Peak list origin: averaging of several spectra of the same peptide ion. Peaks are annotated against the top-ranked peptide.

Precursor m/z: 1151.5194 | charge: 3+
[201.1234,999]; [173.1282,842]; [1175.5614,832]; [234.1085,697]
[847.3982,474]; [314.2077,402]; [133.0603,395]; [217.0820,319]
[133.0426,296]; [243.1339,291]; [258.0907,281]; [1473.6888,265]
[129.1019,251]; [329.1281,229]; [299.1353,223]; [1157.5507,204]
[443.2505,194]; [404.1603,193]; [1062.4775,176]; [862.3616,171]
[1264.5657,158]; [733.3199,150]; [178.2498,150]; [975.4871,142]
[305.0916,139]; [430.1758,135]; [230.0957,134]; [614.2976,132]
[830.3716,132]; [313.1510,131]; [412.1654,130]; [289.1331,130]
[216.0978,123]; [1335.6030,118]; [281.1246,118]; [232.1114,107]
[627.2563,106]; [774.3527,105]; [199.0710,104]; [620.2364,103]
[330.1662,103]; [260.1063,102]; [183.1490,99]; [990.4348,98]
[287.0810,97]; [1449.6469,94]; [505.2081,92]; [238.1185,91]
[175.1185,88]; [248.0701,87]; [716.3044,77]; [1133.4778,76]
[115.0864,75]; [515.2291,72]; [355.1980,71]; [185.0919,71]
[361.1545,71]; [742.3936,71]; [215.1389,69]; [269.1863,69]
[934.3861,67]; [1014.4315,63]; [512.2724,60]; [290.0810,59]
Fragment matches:
mz,ion
133.0603,y1 +N
234.1085,y2 +T
847.3982,y8
975.4871,y9 +K
1264.5657,y11 +C(cam)E
1335.6030,y12 +A
1449.6469,y13 +N
990.4348,y18++
201.1234,b2 +SL
314.2077,b3 +L
443.2505,b4 +E
774.3527,b7 +SED
934.3861,b8 +C(cam)
1062.4775,b9 +K
1175.5614,b10 +L
1473.6888,b13 +PSN
216.0978,y2-H2O
217.0820,y2-NH3
620.2364,y6-NH3
733.3199,y7-NH3
830.3716,y8-NH3
512.2724,b5-H2O
1157.5507,b10-H2O
173.1282,a2
185.0919,int. PS
215.1389,int. LE-CO
230.0957,int. PC(cam)-CO
232.1114,int. C(cam)V-CO
243.1339,int. LE
248.0701,int. SC(cam)
258.0907,int. PC(cam)
260.1063,int. C(cam)V
281.1246,int. PSN-H2O
287.0810,int. GSC(cam)-H2O
289.1331,int. C(cam)K
290.0810,int. C(cam)E
299.1353,int. PSN
305.0916,int. GSC(cam)
329.1281,int. PC(cam)A
330.1662,int. LES
355.1980,int. EKP
361.1545,int. C(cam)VT
404.1603,int. DC(cam)K
430.1758,int. PC(cam)AT
515.2291,int. C(cam)EKP
614.2976,int. PIGSC(cam)V
627.2563,int. PSNPC(cam)A
133.0426,imm(C(cam))
Top hit: SLLESEDC(cam)KLPSNPC(cam)ATTNAC(cam)EKPIGSC(cam)VTN (99%)
Mods: carbamidomethylation on C8, carbamidomethylation on C15, carbamidomethylation on C21 and carbamidomethylation on C28
Intensity explained: 86%
Bond coverage: 15 of 30
Protein: Keratin, type I cuticular Ha3-II (KRT33B, Q14525)
Residues: 358-388
Taxon: Homo sapiens

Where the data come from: Organism of origin: Homo sapiens. Fragmentation was carried out by HCD.